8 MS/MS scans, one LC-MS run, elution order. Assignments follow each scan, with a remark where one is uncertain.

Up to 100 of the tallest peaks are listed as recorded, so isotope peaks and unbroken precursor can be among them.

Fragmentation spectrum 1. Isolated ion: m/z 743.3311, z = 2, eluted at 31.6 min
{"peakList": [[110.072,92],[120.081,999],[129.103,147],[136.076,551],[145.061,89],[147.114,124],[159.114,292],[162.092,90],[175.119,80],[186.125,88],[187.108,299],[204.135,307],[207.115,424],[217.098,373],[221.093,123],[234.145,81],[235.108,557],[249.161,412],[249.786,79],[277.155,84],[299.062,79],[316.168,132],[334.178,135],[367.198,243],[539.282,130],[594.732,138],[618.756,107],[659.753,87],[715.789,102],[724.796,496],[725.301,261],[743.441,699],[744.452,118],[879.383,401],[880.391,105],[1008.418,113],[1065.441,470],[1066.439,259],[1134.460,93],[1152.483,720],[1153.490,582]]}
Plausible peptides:
1. FSVSGEGEGD[-18.0106]ATYGK [fair, 80%]
2. FSVSGEGE[-18.0106]GDATYGK [speculative, 10%]
Positional isomers that this scan does not fully resolve.
From protein: Green fluorescent protein (GFP, P42212) | Protein's organism: Aequorea victoria
What each peak is (best match):
m/z 147.114: y1
m/z 204.135: y2
m/z 367.198: y3
m/z 539.282: y5
m/z 879.383: y9
m/z 1008.418: y10
m/z 1065.441: y11
m/z 1152.483: y12
m/z 235.108: b2
m/z 334.178: b3
m/z 129.103: y1-H2O
m/z 186.125: y2-H2O
m/z 187.108: y2-NH3
m/z 1134.460: y12-H2O
m/z 217.098: b2-H2O
m/z 316.168: b3-H2O
m/z 207.115: a2
m/z 145.061: SG internal
m/z 221.093: YG internal
m/z 120.081: imm(F)
m/z 136.076: imm(Y)
m/z 880.391: y9 M+1
m/z 1066.439: y11 M+1
m/z 1153.490: y12 M+1

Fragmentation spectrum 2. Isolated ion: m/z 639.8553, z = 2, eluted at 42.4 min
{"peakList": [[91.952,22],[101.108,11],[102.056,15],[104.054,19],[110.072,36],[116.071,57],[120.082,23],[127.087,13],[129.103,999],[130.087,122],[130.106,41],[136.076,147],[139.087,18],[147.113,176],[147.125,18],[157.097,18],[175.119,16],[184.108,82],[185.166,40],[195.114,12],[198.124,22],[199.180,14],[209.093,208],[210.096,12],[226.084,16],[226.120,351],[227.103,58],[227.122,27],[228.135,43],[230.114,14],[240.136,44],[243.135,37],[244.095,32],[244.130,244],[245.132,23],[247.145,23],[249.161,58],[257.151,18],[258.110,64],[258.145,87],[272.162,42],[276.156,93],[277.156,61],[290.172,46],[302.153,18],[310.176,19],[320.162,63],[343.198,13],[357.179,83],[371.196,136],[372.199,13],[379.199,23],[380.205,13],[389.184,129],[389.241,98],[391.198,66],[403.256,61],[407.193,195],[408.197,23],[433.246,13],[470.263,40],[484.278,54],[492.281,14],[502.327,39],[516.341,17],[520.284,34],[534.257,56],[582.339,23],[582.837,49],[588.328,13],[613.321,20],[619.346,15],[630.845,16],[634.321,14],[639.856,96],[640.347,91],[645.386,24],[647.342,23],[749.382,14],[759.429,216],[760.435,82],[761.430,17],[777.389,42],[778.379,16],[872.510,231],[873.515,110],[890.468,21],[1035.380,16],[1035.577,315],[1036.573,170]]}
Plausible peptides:
1. DKYINE[+14.0157]LLEK [good, 90%]
Mass error: +7.3 ppm | From protein: PH domain-containing protein DDB_G0275795 (DDB_G0275795, Q1ZXL0) | Protein's organism: Dictyostelium discoideum
What each peak is:
m/z 147.113: y1
m/z 276.156: y2
m/z 389.241: y3
m/z 502.327: y4
m/z 645.386: y5
m/z 759.429: y6
m/z 872.510: y7
m/z 1035.577: y8
m/z 582.339: y9++
m/z 244.130: b2
m/z 407.193: b3
m/z 520.284: b4
m/z 634.321: b5
m/z 777.389: b6
m/z 890.468: b7
m/z 129.103: y1-H2O
m/z 130.087: y1-NH3
m/z 258.145: y2-H2O
m/z 226.120: b2-H2O
m/z 227.103: b2-NH3
m/z 389.184: b3-H2O
m/z 379.199: a3
m/z 492.281: a4
m/z 749.382: a6
m/z 630.845: precursor-H2O++
m/z 639.856: precursor++
m/z 228.135: IN internal
m/z 230.114: NE[+14.0157]-CO internal
m/z 243.135: LE internal
m/z 249.161: YI-CO internal
m/z 257.151: E[+14.0157]L internal
m/z 258.110: NE[+14.0157] internal
m/z 277.156: YI internal
m/z 371.196: INE[+14.0157] internal
m/z 391.198: YIN internal
m/z 484.278: INE[+14.0157]L internal
m/z 534.257: YINE[+14.0157] internal
m/z 101.108: imm(K)
m/z 102.056: imm(E)
m/z 136.076: imm(Y)
m/z 130.106: y1-H2O M+1
m/z 227.122: b2-H2O M+1
m/z 245.132: b2 M+1
m/z 372.199: INE[+14.0157] internal M+1
m/z 408.197: b3 M+1
m/z 760.435: y6 M+1
m/z 873.515: y7 M+1
m/z 1036.573: y8 M+1

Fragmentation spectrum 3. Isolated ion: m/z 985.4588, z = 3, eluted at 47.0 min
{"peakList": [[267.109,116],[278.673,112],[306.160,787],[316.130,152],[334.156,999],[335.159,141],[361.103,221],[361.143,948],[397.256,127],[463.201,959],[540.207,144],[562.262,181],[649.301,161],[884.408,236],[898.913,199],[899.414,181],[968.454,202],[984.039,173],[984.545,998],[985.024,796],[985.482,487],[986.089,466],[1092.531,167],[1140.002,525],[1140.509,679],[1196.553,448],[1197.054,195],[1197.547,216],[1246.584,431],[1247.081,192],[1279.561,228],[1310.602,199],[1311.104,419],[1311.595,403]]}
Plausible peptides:
1. FWEVISEEHGIQSDGFHAGGEDEHLK picked at isotope +1 [good, 90%]
From protein: Tubulin beta chain (tubB, P32256) | Protein's organism: Dictyostelium discoideum
What each peak is:
m/z 397.256: y3
m/z 884.408: y8
m/z 898.913: y17++
m/z 1140.002: y21++
m/z 1196.553: y22++
m/z 1310.602: y24++
m/z 334.156: b2
m/z 463.201: b3
m/z 562.262: b4
m/z 1279.561: y12-NH3
m/z 306.160: a2
m/z 267.109: EH internal
m/z 316.130: WE internal
m/z 335.159: b2 M+1
m/z 899.414: y17++ M+1
m/z 1140.509: y21++ M+1
m/z 1197.054: y22++ M+1
m/z 1197.547: y22++ M+2
m/z 1311.104: y24++ M+1

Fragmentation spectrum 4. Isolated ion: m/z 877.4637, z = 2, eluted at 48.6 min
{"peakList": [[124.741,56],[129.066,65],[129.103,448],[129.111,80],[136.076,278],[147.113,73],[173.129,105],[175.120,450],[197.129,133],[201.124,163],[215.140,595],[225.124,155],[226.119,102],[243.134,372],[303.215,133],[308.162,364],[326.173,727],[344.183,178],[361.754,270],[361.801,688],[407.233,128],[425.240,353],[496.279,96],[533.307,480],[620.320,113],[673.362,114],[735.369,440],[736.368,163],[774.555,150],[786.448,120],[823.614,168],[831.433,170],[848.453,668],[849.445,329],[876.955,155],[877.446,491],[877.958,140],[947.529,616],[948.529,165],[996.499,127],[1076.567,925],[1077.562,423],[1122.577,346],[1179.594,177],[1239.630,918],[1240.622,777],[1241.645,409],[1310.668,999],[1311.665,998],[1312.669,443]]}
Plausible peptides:
1. ELTVAYEVLSDTEKR picked at isotope +1 [firm, 99%]
From protein: Heat shock protein (ddj1, Q54VQ1) | Protein's organism: Dictyostelium discoideum
What each peak is:
m/z 175.120: y1
m/z 303.215: y2
m/z 533.307: y4
m/z 735.369: y6
m/z 848.453: y7
m/z 947.529: y8
m/z 1076.567: y9
m/z 1239.630: y10
m/z 620.320: y10++
m/z 1310.668: y11
m/z 243.134: b2
m/z 344.183: b3
m/z 831.433: y7-NH3
m/z 225.124: b2-H2O
m/z 326.173: b3-H2O
m/z 425.240: b4-H2O
m/z 496.279: b5-H2O
m/z 215.140: a2
m/z 876.955: precursor++
m/z 173.129: TV-CO internal
m/z 201.124: TV internal
m/z 136.076: imm(Y)
m/z 736.368: y6 M+1
m/z 948.529: y8 M+1
m/z 1077.562: y9 M+1
m/z 1240.622: y10 M+1
m/z 1311.665: y11 M+1
m/z 1312.669: y11 M+2

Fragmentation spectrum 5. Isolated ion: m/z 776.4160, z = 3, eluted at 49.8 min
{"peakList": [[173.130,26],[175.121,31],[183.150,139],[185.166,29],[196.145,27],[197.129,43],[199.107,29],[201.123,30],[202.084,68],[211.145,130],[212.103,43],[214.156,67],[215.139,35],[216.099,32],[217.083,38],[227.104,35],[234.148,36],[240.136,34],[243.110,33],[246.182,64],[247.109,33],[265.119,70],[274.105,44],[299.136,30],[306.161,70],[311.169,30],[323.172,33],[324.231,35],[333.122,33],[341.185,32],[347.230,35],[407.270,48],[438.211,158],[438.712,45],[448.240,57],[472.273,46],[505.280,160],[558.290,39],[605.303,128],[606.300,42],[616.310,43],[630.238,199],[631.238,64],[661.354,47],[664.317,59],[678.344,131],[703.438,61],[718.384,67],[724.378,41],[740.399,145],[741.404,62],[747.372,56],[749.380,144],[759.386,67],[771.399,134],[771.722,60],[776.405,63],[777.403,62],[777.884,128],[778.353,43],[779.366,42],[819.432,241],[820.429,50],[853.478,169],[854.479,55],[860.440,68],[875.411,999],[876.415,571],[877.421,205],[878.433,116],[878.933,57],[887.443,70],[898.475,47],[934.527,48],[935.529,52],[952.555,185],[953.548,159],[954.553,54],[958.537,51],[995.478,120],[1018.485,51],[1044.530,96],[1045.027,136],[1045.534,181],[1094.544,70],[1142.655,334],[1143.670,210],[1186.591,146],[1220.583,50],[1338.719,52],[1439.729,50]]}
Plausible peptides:
1. GNKPETILVITDGIPNSESDVK picked at isotope +1 [good, 90%]
From protein: VWFA domain-containing protein (DDB_G0289397, Q54HK5) | Protein's organism: Dictyostelium discoideum
What each peak is:
m/z 246.182: y2
m/z 448.240: y4
m/z 664.317: y6
m/z 778.353: y7
m/z 875.411: y8
m/z 438.211: y8++
m/z 740.399: b7
m/z 853.478: b8
m/z 952.555: b9
m/z 1338.719: b13
m/z 934.527: b9-H2O
m/z 935.529: b9-NH3
m/z 661.354: b13-NH3++
m/z 274.105: TDG internal
m/z 299.136: PNS internal
m/z 630.238: PNSESD internal
m/z 438.712: y8++ M+1
m/z 631.238: PNSESD internal M+1
m/z 741.404: b7 M+1
m/z 854.479: b8 M+1
m/z 876.415: y8 M+1
m/z 877.421: y8 M+2

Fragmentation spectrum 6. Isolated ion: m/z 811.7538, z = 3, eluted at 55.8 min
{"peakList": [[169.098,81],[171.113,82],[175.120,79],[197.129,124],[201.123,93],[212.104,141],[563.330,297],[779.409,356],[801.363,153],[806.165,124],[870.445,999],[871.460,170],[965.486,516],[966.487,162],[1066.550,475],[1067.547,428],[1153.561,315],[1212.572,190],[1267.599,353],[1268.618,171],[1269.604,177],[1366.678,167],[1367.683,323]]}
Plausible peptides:
1. ASAAALRDNPVVNSTWTDQFIR picked at isotope +1 [good, 90%]
From protein: Dihydrolipoyllysine-residue acetyltransferase component of pyruvate dehydrogenase complex, mitochondrial (pdhC, P36413) | Protein's organism: Dictyostelium discoideum
What each peak is:
m/z 175.120: y1
m/z 563.330: y4
m/z 779.409: y6
m/z 965.486: y7
m/z 1153.561: y9
m/z 1267.599: y10
m/z 1366.678: y11
m/z 870.445: b9
m/z 1066.550: b11
m/z 212.104: b3-H2O
m/z 197.129: PV internal
m/z 966.487: y7 M+1
m/z 1067.547: b11 M+1
m/z 1367.683: y11 M+1

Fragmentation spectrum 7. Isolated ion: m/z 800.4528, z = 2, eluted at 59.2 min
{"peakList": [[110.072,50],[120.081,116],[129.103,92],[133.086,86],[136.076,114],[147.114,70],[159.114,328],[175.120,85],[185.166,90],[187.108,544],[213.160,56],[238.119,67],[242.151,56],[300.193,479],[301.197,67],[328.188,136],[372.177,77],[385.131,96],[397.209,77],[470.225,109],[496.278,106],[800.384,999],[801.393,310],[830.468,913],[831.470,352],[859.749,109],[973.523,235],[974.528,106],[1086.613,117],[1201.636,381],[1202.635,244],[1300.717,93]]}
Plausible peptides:
1. SVLVDLE[+14.0157]PGTVDTIK [good, 90%]
Mass error: +9.0 ppm | From protein: Tubulin beta chain (tubB, P32256) | Protein's organism: Dictyostelium discoideum
What each peak is:
m/z 147.114: y1
m/z 830.468: y8
m/z 973.523: y9
m/z 1086.613: y10
m/z 1201.636: y11
m/z 1300.717: y12
m/z 187.108: b2
m/z 300.193: b3
m/z 129.103: y1-H2O
m/z 496.278: b5-H2O
m/z 159.114: a2
m/z 185.166: VL-CO internal
m/z 213.160: VL internal
m/z 328.188: LVD internal
m/z 372.177: DLE[+14.0157] internal
m/z 470.225: PGTVD internal
m/z 301.197: b3 M+1
m/z 831.470: y8 M+1
m/z 974.528: y9 M+1
m/z 1202.635: y11 M+1

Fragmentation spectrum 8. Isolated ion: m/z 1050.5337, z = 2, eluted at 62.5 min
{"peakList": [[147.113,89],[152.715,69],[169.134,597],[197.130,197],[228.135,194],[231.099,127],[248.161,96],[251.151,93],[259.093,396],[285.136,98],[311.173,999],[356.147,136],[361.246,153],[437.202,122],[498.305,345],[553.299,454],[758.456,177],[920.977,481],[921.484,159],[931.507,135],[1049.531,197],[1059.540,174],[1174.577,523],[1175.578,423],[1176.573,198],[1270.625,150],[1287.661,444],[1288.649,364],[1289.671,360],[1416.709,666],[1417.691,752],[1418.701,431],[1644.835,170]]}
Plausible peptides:
1. EEPVNLELDEGDIFHLTK picked at isotope +2 [fair, 65%]
2. EEPVN[+0.9840]LELDEGDIFHLTK picked at isotope +1 [speculative, 35%]
The 1 Da shift has two readings: isotope or deamidation.
From protein: 32 kDa heat shock protein (hspC, P54658) | Protein's organism: Dictyostelium discoideum
What each peak is (best match):
m/z 147.113: y1
m/z 248.161: y2
m/z 361.246: y3
m/z 498.305: y4
m/z 758.456: y6
m/z 1059.540: y9
m/z 1174.577: y10
m/z 1287.661: y11
m/z 1416.709: y12
m/z 259.093: b2
m/z 356.147: b3
m/z 1270.625: y11-NH3
m/z 437.202: b4-H2O
m/z 231.099: a2
m/z 1049.531: precursor++
m/z 169.134: PV-CO internal
m/z 197.130: PV internal
m/z 228.135: NL internal
m/z 251.151: HL internal
m/z 285.136: FH internal
m/z 311.173: PVN internal
m/z 553.299: PVNLE internal
m/z 1175.578: y10 M+1
m/z 1176.573: y10 M+2

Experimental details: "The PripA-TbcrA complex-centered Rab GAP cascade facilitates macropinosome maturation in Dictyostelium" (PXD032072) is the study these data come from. Species of origin: Dictyostelium discoideum. The study identifies the PripA-TbcrA complex acting as a Rab GAP cascade during macropinosome maturation in Dictyostelium. Proteins bound to PripA-GFP were pulled down with anti-GFP beads, separated by SDS-PAGE, and each lane was cut into three slices for LC-MS/MS. Proteins were subjected to digestion with trypsin. Mass spectrometer Q Exactive, fragmentation HCD.